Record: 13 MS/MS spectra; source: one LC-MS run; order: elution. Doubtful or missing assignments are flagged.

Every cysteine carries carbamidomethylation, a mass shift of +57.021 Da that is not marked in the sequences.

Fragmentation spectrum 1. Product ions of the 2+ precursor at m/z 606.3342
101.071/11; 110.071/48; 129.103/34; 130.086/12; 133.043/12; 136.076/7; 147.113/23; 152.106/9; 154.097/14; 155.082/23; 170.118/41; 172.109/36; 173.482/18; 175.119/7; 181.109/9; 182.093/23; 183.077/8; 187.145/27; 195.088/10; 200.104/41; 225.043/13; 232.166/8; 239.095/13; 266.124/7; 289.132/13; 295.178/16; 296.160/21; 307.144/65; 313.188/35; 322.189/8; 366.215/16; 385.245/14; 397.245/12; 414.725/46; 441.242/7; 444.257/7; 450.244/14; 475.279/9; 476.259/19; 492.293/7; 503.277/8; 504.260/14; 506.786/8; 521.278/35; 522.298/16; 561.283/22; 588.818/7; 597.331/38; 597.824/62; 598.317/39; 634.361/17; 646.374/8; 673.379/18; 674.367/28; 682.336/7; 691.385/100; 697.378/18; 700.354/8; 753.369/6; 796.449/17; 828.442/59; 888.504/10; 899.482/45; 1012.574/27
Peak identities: {"y1": 147.113, "y2": 307.144, "y4": 634.361, "y6": 828.442, "y6(2+)": 414.725, "y7": 899.482, "y7(2+)": 450.244, "y8": 1012.574, "y8(2+)": 506.786, "b2": 200.104, "b3": 313.188, "b5": 521.278, "b7": 691.385, "y1-H2O": 129.103, "y1-NH3": 130.086, "y2-H2O": 289.132, "b2-H2O": 182.093, "b2-NH3": 183.077, "b3-H2O": 295.178, "b3-NH3": 296.160, "b4-H2O": 366.215, "b5-H2O": 503.277, "b5-NH3": 504.260, "b6-NH3": 561.283, "b7-H2O": 673.379, "b7-NH3": 674.367, "b8-NH3": 888.504, "b8-H2O(2+)": 444.257, "a1": 101.071, "a2": 172.109, "precursor-H2O(2+)": 597.331, "precursor-NH3(2+)": 597.824, "int HG": 195.088, "int AHG": 266.124, "int LAH": 322.189, "int GLK(+86.04)": 385.245, "imm. H": 110.071, "imm. C(cam)": 133.043}
Best candidate: QALAHGLK(+86.04)CK
Probability correct: 90%
Other contenders: none
Precursor error: +3.8 ppm | From protein: Aconitate hydratase, mitochondrial (Aco2, Q99KI0) | Order not fixed by the main ion series: Q1-A2

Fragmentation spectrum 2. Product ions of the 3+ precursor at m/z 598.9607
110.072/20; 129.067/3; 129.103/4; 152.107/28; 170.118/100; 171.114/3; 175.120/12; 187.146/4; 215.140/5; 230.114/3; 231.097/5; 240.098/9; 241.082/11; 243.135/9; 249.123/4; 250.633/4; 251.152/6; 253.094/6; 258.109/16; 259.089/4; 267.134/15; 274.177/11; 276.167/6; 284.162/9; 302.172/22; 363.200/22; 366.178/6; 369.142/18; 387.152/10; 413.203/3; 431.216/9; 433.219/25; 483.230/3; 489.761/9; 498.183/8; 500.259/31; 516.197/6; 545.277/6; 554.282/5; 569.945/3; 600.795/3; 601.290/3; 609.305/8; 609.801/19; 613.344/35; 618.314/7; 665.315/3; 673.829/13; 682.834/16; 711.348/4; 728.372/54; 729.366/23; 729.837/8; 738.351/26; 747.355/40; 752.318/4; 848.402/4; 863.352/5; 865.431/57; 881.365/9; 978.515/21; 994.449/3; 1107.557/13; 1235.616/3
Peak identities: {"y1": 175.120, "y2": 276.167, "y3": 363.200, "y4": 500.259, "y4(2+)": 250.633, "y5": 613.344, "y6": 728.372, "y7": 865.431, "y7(2+)": 433.219, "y8": 978.515, "y8(2+)": 489.761, "y9": 1107.557, "y9(2+)": 554.282, "y10": 1235.616, "y10(2+)": 618.314, "y11(2+)": 682.834, "y12(2+)": 747.355, "b2": 302.172, "b3": 431.216, "y4-NH3": 483.230, "y6-NH3": 711.348, "y7-NH3": 848.402, "y9-H2O(2+)": 545.277, "y10-H2O(2+)": 609.305, "y10-NH3(2+)": 609.801, "y11-H2O(2+)": 673.829, "y12-H2O(2+)": 738.351, "b2-H2O": 284.162, "b3-H2O": 413.203, "a2": 274.177, "int EL-CO": 215.140, "int EQ-CO": 230.114, "int EQ-H2O": 240.098, "int EL": 243.135, "int LH": 251.152, "int HD": 253.094, "int EQ": 258.109, "int LHD": 366.178, "int EEQ-H2O": 369.142, "int EEQ": 387.152, "int EEQE": 516.197, "imm. H": 110.072}
Best candidate: SK(+86.04)EEQELHDIHSTR
Probability correct: 90%
Other contenders: none
Precursor error: +3.3 ppm | From protein: Neuronal membrane glycoprotein M6-a (Gpm6a, P35802) | Order not fixed by the main ion series: S1-K2

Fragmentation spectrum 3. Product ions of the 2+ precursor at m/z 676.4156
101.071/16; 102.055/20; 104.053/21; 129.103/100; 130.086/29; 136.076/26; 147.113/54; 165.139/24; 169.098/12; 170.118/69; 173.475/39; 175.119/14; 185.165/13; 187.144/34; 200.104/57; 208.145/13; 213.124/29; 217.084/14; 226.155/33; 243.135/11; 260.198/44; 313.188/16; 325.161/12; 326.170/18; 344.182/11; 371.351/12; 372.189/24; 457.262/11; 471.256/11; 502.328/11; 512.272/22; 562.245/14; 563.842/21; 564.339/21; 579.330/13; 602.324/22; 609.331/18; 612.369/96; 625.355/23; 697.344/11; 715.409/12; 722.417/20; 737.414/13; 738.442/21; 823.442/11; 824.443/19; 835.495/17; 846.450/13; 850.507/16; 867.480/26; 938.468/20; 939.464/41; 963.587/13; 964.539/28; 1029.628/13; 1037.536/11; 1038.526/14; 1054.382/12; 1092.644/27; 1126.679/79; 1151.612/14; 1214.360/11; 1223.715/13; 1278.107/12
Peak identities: {"y1": 147.113, "y2": 260.198, "y4": 502.328, "y8": 1029.628, "y9": 1126.679, "y9(2+)": 563.842, "y10": 1223.715, "y10(2+)": 612.369, "b2": 226.155, "b6": 737.414, "b7": 850.507, "b8": 963.587, "b9": 1092.644, "y1-H2O": 129.103, "y1-NH3": 130.086, "b2-H2O": 208.145, "int PAEK(+86.04)": 512.272, "int PPAEK(+86.04)": 609.331, "int PAEK(+86.04)I": 625.355, "int PAEK(+86.04)II": 738.442, "imm. E": 102.055, "y9(2+) 13C": 564.339}
Best candidate: KPPAEK(+86.04)IIEIK
Probability correct: 75%
Other contenders: none

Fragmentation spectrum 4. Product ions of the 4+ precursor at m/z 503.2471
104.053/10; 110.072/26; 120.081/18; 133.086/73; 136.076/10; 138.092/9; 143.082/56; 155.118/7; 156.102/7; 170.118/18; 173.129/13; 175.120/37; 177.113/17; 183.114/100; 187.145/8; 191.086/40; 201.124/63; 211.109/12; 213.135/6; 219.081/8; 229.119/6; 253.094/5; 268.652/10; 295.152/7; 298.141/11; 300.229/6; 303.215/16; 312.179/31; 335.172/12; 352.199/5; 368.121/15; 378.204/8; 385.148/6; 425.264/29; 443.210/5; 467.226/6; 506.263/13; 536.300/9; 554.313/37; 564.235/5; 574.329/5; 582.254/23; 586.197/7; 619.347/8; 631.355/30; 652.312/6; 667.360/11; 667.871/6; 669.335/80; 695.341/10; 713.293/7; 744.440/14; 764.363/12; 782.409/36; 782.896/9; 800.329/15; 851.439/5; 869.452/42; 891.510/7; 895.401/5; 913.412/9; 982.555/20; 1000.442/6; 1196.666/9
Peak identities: {"y1": 175.120, "y2": 312.179, "y3": 425.264, "y3(2+)": 213.135, "y5": 669.335, "y5(2+)": 335.172, "y7": 869.452, "y9": 1196.666, "b2": 229.119, "y2-NH3": 295.152, "y4-H2O": 536.300, "y4-H2O(2+)": 268.652, "y5-NH3": 652.312, "y7-H2O": 851.439, "b2-H2O": 211.109, "b3-H2O": 298.141, "a2": 201.124, "int SM-CO": 191.086, "int SM": 219.081, "int DH": 253.094, "int HK(+86.04)": 352.199, "int DDH": 368.121, "int DHK(+86.04)": 467.226, "int DDHK(+86.04)": 582.254, "imm. M": 104.053, "imm. H": 110.072}
Best candidate: EVSMDDHK(+86.04)LSLDELHR
Probability correct: 90%
Other contenders: none
Precursor error: +3.4 ppm | From protein: Sodium/potassium-transporting ATPase subunit alpha-1 (Atp1a1, Q8VDN2) | Order not fixed by the main ion series: E1-V2, S3-H7, K8-L9, S10-L11, D12-E13

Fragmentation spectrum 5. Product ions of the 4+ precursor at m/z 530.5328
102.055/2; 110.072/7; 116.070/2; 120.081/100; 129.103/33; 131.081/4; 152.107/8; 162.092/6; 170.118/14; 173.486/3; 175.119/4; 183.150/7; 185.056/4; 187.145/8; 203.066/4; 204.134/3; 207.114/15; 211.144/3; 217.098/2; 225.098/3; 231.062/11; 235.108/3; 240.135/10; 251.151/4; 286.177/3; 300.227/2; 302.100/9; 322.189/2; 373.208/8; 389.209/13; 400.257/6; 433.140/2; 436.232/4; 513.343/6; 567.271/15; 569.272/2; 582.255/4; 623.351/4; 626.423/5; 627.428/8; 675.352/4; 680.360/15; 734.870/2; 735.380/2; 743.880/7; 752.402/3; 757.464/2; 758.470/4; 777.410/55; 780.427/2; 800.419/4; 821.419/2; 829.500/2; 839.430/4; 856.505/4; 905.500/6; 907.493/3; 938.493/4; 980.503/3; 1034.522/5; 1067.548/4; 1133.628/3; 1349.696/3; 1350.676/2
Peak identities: {"y1": 175.119, "y2": 322.189, "y3": 436.232, "y4": 567.271, "y5": 680.360, "y6": 777.410, "y6(2+)": 389.209, "y7": 905.500, "y9": 1133.628, "y11": 1349.696, "y11(2+)": 675.352, "y12(2+)": 743.880, "y13(2+)": 800.419, "y14(2+)": 907.493, "b2": 235.108, "y12-H2O(2+)": 734.870, "b2-H2O": 217.098, "b6-H2O": 752.402, "b7-H2O": 839.430, "b9-H2O": 1067.548, "a2": 207.114, "int PL-CO": 183.150, "int PL": 211.144, "int HS": 225.098, "int LH": 251.151, "int AK(+86.04)": 286.177, "int SAK(+86.04)": 373.208, "imm. E": 102.055, "imm. H": 110.072, "imm. F": 120.081}
Best candidate: FSAK(+86.04)LHSEVEKPLMNFR
Probability correct: 90%
Other contenders: none
Precursor error: +4.2 ppm | From protein: Growth arrest-specific protein 7 (Gas7, Q60780) | Order not fixed by the main ion series: F1-S2, S7-E8, V9-E10

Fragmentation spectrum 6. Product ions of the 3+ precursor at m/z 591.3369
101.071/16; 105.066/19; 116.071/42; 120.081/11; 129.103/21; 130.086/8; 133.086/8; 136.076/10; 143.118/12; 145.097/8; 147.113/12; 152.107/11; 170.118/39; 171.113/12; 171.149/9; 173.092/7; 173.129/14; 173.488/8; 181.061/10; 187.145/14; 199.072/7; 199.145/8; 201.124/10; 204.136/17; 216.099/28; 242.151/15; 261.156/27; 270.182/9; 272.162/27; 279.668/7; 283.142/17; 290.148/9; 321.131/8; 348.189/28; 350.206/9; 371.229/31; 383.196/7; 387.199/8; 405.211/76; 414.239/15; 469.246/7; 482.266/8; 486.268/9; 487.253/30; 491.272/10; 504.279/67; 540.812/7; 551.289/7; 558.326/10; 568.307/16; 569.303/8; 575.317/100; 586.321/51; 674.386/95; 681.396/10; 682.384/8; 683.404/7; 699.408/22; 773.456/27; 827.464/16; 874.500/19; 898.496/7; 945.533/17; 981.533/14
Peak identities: {"y1": 147.113, "y2": 204.136, "y3": 261.156, "y4": 348.189, "y5": 405.211, "y6": 504.279, "y7": 575.317, "y8": 674.386, "y9": 773.456, "y10": 874.500, "y11": 945.533, "b2": 216.099, "b4": 487.253, "b5": 586.321, "b6": 699.408, "b6(2+)": 350.206, "b7": 827.464, "b7(2+)": 414.239, "b8": 898.496, "y1-H2O": 129.103, "y1-NH3": 130.086, "y5-H2O": 387.199, "y6-H2O": 486.268, "b2-NH3": 199.072, "b4-H2O": 469.246, "b5-H2O": 568.307, "b6-H2O": 681.396, "b6-NH3": 682.384, "b9-H2O": 981.533, "b9-H2O(2+)": 491.272, "b10-H2O(2+)": 540.812, "a5": 558.326, "int VA-CO": 143.118, "int AT-CO": 145.097, "int VA": 171.113, "int VV-CO": 171.149, "int AT": 173.092, "int TV-CO": 173.129, "int VV": 199.145, "int TV": 201.124, "int LQ": 242.151, "int VVA": 270.182, "int GK(+86.04)": 272.162, "int GK(+86.04)V": 371.229, "imm. Q": 101.071}
Best candidate: SQGK(+86.04)VLQATVVAVGSGGK
Probability correct: 90%
Other contenders: none
Precursor error: +2.8 ppm | Order not fixed by the main ion series: S1-Q2, G3-K4

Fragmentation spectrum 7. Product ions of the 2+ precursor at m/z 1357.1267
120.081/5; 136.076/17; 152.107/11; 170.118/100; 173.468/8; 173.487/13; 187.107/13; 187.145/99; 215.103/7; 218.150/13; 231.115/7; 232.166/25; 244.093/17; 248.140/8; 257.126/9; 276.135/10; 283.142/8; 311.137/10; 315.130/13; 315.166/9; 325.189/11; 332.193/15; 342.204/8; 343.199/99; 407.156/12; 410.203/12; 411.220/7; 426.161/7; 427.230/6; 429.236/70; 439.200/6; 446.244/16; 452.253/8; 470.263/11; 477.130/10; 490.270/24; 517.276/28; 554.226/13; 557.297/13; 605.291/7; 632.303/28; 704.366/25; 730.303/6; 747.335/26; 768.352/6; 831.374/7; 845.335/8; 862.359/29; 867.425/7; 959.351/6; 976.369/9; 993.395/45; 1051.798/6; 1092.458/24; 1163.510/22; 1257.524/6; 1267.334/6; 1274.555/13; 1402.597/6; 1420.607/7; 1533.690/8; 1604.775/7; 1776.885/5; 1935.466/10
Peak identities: {"y2": 218.150, "y3": 332.193, "y4": 446.244, "y5": 517.276, "y6": 632.303, "y7": 747.335, "y8": 862.359, "y9": 993.395, "y10": 1092.458, "y11": 1163.510, "b2": 215.103, "b3": 429.236, "b4": 557.297, "b5": 704.366, "b6": 867.425, "y3-NH3": 315.166, "y7-NH3": 730.303, "y8-NH3": 845.335, "y9-NH3": 976.369, "y12-NH3": 1274.555, "y13-NH3": 1402.597, "b3-H2O": 411.220, "b13-NH3": 1604.775, "a2": 187.107, "int VM": 231.115, "int DQ": 244.093, "int QF-CO": 248.140, "int QQ": 257.126, "int QF": 276.135, "int DQA": 315.130, "int K(+86.04)Q": 343.199, "int YDQ": 407.156, "int QQAV": 427.230, "int QFY": 439.200, "int MDDD": 477.130, "int K(+86.04)QF": 490.270, "int QFYD": 554.226, "imm. F": 120.081, "imm. Y": 136.076}
Best candidate: DVK(+86.04)QFYDQALQQAVMDDDANNAK
Probability correct: 90%
Other contenders: none
Precursor error: +1.9 ppm | From protein: CD81 antigen (Cd81, P35762) | Order not fixed by the main ion series: D1-V2, D7-Q12, A22-K23

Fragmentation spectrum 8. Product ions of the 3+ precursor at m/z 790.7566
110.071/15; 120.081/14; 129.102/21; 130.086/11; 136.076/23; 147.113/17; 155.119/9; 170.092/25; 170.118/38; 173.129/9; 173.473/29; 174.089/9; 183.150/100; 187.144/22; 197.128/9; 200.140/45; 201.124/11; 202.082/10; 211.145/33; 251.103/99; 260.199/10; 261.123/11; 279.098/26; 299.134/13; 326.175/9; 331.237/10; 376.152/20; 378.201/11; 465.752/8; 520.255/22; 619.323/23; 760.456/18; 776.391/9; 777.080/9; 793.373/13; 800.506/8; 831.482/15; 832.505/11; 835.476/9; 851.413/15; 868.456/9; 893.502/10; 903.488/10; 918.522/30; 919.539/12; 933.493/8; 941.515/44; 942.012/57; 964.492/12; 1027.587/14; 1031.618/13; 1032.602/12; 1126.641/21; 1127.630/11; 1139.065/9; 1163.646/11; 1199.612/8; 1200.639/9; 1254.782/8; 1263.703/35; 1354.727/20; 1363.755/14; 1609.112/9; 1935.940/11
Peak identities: {"y1": 147.113, "y2": 260.199, "y3": 331.237, "y6": 760.456, "y7": 831.482, "y8": 918.522, "y9": 1031.618, "y11": 1263.703, "y15(2+)": 835.476, "y17(2+)": 941.515, "b2": 279.098, "b3": 376.152, "y1-H2O": 129.102, "y1-NH3": 130.086, "a2": 251.103, "int LPD": 326.175, "int PDVAH": 520.255, "int PDVAHV": 619.323, "imm. H": 110.071, "imm. Y": 136.076, "y17(2+) 13C": 942.012}
Best candidate: DYPLPDVAHVTMLSASQK(+86.04)ALK
Probability correct: 80%
Other contenders: none

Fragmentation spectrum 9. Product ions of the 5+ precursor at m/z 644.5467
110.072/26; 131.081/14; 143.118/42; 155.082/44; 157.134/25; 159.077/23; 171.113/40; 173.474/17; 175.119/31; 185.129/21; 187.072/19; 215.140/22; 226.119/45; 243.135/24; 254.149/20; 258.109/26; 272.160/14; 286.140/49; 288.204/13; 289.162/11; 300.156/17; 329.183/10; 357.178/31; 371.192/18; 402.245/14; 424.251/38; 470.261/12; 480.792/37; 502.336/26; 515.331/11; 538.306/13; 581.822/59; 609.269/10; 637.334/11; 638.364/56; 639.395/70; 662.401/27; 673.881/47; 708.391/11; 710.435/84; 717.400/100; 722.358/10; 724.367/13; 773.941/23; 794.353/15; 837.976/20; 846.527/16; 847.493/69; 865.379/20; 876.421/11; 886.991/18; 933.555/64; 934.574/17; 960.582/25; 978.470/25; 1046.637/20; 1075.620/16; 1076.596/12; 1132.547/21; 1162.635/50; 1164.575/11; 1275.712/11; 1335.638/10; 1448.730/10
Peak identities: {"y1": 175.119, "y2": 288.204, "y3": 502.336, "y4": 639.395, "y5": 710.435, "y6": 847.493, "y6(2+)": 424.251, "y7": 960.582, "y7(2+)": 480.792, "y8(2+)": 538.306, "y9": 1162.635, "y9(2+)": 581.822, "y10": 1275.712, "y10(2+)": 638.364, "y11(2+)": 673.881, "y12(2+)": 717.400, "y13(2+)": 773.941, "y15(2+)": 837.976, "b2": 171.113, "b3": 286.140, "b4": 357.178, "b5": 470.261, "b15(2+)": 724.367, "y12-H2O(2+)": 708.391, "b7-H2O": 637.334, "a2": 143.118, "a4": 329.183, "int SA-CO": 131.081, "int PG": 155.082, "int AL-CO": 157.134, "int SA": 159.077, "int AL": 185.129, "int AD": 187.072, "int PGA": 226.119, "int ALS-H2O": 254.149, "int ADA": 258.109, "int ALS": 272.160, "int DAL": 300.156, "int ADAL": 371.192, "imm. H": 110.072}
Best candidate: VADALANAAGHLDDLPGALSALSDLHAHK(+86.04)LR
Probability correct: 90%
Other contenders: none
Precursor error: +4.0 ppm | Order not fixed by the main ion series: V1-A2, A6-L15, G17-A18

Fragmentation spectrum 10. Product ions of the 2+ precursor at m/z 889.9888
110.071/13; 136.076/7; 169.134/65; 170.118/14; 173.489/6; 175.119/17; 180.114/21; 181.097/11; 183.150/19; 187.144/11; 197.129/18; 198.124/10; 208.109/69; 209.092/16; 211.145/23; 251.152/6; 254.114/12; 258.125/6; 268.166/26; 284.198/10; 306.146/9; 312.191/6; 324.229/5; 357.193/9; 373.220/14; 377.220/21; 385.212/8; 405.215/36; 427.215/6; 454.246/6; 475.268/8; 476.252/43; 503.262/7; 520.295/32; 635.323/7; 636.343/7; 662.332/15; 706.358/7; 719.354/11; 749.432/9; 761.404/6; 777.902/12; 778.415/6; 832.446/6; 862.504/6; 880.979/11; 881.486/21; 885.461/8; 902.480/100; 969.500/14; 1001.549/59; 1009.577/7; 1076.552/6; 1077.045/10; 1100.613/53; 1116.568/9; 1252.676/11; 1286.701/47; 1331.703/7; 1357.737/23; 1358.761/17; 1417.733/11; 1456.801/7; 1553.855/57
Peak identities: {"y1": 175.119, "y3": 520.295, "y4": 635.323, "y5": 706.358, "y7": 902.480, "y8": 1001.549, "y9": 1100.613, "y10": 1286.701, "y11": 1357.737, "y12": 1456.801, "y13": 1553.855, "y3-NH3": 503.262, "y7-NH3": 885.461, "b2-H2O": 208.109, "b2-NH3": 209.092, "b3-NH3": 306.146, "b4-NH3": 405.215, "b5-H2O": 475.268, "b5-NH3": 476.252, "b6-NH3": 662.332, "b7-NH3": 761.404, "a2": 198.124, "precursor-H2O(2+)": 880.979, "int PV-CO": 169.134, "int PV": 197.129, "int AW": 258.125, "int PVA": 268.166, "int VAW": 357.193, "int PVAW": 454.246, "precursor-H2O(2+) 13C": 881.486}
Best candidate: QPPVAWVVPVADK(+86.04)MR
Probability correct: 90%
Other contenders: none
Precursor error: +4.6 ppm | From protein: Epidermal growth factor receptor substrate 15-like 1 (Eps15l1, Q60902) | Order not fixed by the main ion series: Q1-P2, P9-V10, K13-M14

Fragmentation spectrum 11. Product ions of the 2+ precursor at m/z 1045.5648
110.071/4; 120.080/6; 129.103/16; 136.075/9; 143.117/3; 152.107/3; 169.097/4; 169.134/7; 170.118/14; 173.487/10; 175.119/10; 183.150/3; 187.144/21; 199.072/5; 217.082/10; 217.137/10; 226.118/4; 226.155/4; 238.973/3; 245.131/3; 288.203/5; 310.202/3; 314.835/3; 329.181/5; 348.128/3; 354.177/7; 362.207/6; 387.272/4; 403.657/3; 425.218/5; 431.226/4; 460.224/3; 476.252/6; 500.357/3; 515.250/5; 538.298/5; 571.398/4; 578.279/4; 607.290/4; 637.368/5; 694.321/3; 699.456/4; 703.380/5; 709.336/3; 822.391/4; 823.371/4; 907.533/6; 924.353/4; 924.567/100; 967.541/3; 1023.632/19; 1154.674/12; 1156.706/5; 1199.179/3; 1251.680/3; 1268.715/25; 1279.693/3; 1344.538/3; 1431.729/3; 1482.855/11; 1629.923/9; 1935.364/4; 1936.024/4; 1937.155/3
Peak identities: {"y1": 175.119, "y2": 288.203, "y3": 387.272, "y4": 500.357, "y5": 571.398, "y6": 699.456, "y8": 924.567, "y9": 1023.632, "y10": 1154.674, "y11": 1268.715, "y12": 1482.855, "y13": 1629.923, "b2": 245.131, "y8-NH3": 907.533, "y11-NH3": 1251.680, "a2": 217.137, "int ES-H2O": 199.072, "int ES": 217.082, "int PQ": 226.118, "int K(+86.04)N": 329.181, "int PQQ": 354.177, "int FK(+86.04)": 362.207, "int PQQA": 425.218, "int K(+86.04)NM": 460.224, "int FK(+86.04)N": 476.252, "int PQQAL": 538.298, "int ESFK(+86.04)": 578.279, "int FK(+86.04)NM": 607.290, "int PQQALV": 637.368, "imm. F": 120.080}
Best candidate: IMESFK(+86.04)NMVPQQALVIR
Probability correct: 90%
Other contenders: none
Precursor error: +4.1 ppm | Order not fixed by the main ion series: I1-M2, E3-S4, P10-Q11

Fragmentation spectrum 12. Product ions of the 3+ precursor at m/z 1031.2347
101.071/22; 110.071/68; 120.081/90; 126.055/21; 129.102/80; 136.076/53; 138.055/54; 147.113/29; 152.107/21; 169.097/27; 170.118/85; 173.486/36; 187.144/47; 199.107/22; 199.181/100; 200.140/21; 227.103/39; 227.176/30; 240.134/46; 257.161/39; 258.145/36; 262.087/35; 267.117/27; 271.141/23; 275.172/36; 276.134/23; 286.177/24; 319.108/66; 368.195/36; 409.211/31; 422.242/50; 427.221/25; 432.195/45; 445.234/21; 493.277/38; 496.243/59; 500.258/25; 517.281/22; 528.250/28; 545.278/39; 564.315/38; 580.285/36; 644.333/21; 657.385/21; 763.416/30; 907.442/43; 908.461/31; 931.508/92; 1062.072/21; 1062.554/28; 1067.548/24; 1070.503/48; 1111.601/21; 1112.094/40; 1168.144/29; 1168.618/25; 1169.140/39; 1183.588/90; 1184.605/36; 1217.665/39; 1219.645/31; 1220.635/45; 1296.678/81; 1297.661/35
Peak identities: {"y1": 147.113, "y2": 275.172, "y3": 422.242, "y4": 493.277, "y5": 564.315, "y7": 763.416, "y9": 931.508, "y16(2+)": 908.461, "y19(2+)": 1062.072, "y20(2+)": 1111.601, "y21(2+)": 1168.144, "y22(2+)": 1217.665, "b2": 227.176, "b5": 545.278, "y1-H2O": 129.102, "y2-H2O": 257.161, "y2-NH3": 258.145, "y8-NH3(2+)": 409.211, "b5-NH3": 528.250, "a2": 199.181, "a5": 517.281, "int PAA": 240.134, "int AAQ": 271.141, "int GNM(+15.99)": 319.108, "int PAAQ": 368.195, "int LGNM(+15.99)": 432.195, "int LGHH": 445.234, "imm. Q": 101.071, "imm. H": 110.071, "imm. F": 120.081, "y20(2+) 13C": 1112.094}
Best candidate: LLGNM(+15.99)IVIVLGHHLGK(+86.04)DFTPAAQAAFQK
Probability correct: 35%
Other contenders: none

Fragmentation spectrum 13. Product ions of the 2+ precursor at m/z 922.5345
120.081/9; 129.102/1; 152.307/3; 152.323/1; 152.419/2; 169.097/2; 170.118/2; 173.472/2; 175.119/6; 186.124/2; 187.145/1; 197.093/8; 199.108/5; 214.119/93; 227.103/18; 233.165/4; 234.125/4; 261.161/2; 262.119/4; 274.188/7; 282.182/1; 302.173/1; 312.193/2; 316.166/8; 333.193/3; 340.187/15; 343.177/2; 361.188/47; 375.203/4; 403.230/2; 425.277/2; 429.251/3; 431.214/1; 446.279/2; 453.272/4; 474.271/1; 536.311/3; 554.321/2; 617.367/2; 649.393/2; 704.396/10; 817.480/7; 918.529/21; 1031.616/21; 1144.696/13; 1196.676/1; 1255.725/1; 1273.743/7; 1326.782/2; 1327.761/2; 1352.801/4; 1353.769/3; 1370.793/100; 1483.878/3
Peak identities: {"y1": 175.119, "y2": 274.188, "y3": 403.230, "y4": 617.367, "y5": 704.396, "y6": 817.480, "y7": 918.529, "y8": 1031.616, "y9": 1144.696, "y10": 1273.743, "y11": 1370.793, "y12": 1483.878, "b2": 214.119, "b3": 361.188, "b4": 474.271, "y10-H2O": 1255.725, "y11-NH3": 1353.769, "b2-NH3": 197.093, "b3-H2O": 343.177, "a2": 186.124, "a3": 333.193, "a4": 446.279, "int PE-CO": 199.108, "int PE": 227.103, "int FL-CO": 233.165, "int NF-CO": 234.125, "int FL": 261.161, "int NF": 262.119, "int SK(+86.04)": 302.173, "int LPE": 340.187, "int NFL": 375.203, "int SK(+86.04)E": 431.214, "int LPEI": 453.272, "int PEIIT": 554.321, "imm. F": 120.081}
Best candidate: VNFLPEIITLSK(+86.04)EVR
Probability correct: 90%
Other contenders: none
Precursor error: +4.8 ppm | From protein: Cytoplasmic dynein 1 heavy chain 1 (Dync1h1, Q9JHU4) | Order not fixed by the main ion series: V1-N2

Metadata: The specimen is from Mus musculus. Proteolytic enzyme: trypsin. How were the spectra acquired? On Q Exactive Plus, using HCD.